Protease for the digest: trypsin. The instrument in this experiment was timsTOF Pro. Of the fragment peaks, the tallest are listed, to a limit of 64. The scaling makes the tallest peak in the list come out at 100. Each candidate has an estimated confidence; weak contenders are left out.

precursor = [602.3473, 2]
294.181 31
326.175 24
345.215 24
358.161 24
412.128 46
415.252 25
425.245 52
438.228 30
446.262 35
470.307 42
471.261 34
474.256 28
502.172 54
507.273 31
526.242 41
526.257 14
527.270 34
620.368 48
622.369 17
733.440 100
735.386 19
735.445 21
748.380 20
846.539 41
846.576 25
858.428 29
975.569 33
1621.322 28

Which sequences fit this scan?
DLELLISTATK - very strong

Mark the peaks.
ion	m/z
b3	358.161
y8-NH3(2+)	415.252
y5	507.273
y6	620.368
y7	733.440
y8	846.539
y9	975.569

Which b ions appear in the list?
b3.

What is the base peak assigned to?
The identity of the m/z 733.440 peak is y7: the last 7 residues (LISTATK), charge 1+.

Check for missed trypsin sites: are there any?
There are none.